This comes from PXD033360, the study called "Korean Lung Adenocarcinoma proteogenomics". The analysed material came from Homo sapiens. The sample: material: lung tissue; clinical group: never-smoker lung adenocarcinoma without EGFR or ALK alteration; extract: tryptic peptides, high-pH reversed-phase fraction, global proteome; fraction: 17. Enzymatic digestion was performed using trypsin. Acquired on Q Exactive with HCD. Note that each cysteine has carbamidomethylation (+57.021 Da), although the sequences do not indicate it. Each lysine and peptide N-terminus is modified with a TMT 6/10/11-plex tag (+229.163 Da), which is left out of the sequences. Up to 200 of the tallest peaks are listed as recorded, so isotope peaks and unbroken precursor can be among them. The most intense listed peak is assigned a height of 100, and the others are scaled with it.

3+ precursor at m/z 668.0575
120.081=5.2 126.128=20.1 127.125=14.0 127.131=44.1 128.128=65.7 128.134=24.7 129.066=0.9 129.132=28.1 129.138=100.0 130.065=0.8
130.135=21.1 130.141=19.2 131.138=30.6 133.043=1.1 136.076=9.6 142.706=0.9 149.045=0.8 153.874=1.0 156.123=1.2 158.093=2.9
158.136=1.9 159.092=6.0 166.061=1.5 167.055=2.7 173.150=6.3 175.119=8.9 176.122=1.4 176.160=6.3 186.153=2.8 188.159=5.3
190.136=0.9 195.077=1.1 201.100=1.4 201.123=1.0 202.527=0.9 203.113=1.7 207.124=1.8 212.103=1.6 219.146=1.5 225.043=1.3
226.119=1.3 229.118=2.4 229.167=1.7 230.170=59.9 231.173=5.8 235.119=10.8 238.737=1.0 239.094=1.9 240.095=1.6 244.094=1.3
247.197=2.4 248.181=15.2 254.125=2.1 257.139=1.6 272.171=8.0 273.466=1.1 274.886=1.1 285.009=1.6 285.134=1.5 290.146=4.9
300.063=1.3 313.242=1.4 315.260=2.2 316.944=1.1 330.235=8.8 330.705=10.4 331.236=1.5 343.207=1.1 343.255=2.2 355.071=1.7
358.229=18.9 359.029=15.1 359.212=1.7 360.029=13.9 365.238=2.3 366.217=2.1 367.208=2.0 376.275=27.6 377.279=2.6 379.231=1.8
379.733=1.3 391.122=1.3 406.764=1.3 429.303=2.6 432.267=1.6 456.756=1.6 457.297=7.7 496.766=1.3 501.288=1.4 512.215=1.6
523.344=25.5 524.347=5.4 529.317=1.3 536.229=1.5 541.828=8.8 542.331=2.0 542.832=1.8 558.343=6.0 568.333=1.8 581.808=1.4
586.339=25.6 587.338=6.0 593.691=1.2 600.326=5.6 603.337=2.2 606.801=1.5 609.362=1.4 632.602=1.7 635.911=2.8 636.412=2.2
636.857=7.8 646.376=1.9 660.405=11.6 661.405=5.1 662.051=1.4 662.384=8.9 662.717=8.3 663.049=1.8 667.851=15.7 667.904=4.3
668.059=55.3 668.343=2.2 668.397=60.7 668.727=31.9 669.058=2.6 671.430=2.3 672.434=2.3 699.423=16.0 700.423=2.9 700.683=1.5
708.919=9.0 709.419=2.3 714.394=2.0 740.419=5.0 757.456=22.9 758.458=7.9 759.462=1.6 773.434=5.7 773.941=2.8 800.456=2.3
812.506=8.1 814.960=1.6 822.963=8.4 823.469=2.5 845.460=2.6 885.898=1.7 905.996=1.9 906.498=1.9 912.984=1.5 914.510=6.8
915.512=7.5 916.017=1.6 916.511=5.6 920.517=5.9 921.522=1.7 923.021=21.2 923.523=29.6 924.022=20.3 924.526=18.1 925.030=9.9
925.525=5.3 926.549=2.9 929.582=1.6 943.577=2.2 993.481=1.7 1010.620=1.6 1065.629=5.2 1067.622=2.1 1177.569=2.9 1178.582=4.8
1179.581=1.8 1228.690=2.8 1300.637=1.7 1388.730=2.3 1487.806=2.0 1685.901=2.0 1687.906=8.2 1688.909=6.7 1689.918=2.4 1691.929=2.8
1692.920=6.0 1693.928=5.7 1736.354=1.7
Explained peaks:
y1 +K	376.275
y2 +F	523.344
y3 +H	660.405
y3++	330.705
y4 +P	757.456
y4++	379.231
y5 +Y	920.517
y9++	708.919
y10++ +E	773.434
b1 +Q	358.229
b2 +V	457.297
b3 +E	586.339
b4 +I	699.423
b5 +L	812.506
b6 +N	926.549
b7++ +R	541.828
b10++ +YPH	740.419
b3-H2O	568.333
b7-NH3	1065.629
b8-NH3	1228.690
a1	330.235
a2	429.303
a3	558.343
a4	671.430
precursor-H2O+++	662.051
precursor-NH3+++	662.384
precursor+++	668.059
VE-CO internal	201.123
PH-CO internal	207.124
VE internal	229.118
PH internal	235.119
HF-CO internal	257.139
HF internal	285.134
F immonium	120.081
Y immonium	136.076
tag ion	230.170
reporter	126.128
reporter	127.125
reporter	127.131
reporter	128.128
reporter	128.134
reporter	129.132
reporter	129.138
reporter	130.135
reporter	130.141
reporter	131.138
tag ion 13C	231.173
a1 13C	331.236
y1 13C	377.279
y4++ 13C	379.733
y2 13C	524.347
b7++ 13C	542.331
b7++ 13C2	542.832
b3 13C	587.338
y3 13C	661.405
precursor-NH3+++ 13C	662.717
precursor-NH3+++ 13C2	663.049
precursor+++ 13C	668.397
precursor+++ 13C2	668.727
precursor+++ 13C3	669.058
b4 13C	700.423
y9++ 13C	709.419
y4 13C	758.458
y4 13C2	759.462
y10++ 13C	773.941
y5 13C	921.522
Proposed sequence: QVEILNRYPHFK
Reliability: confident
Modifications: only the fixed ones; Calculated monoisotopic mass: 2001.1566 Da; Error: -2.9 ppm; Explained intensity: 68%; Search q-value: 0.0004; Observed mass: 2001.151 Da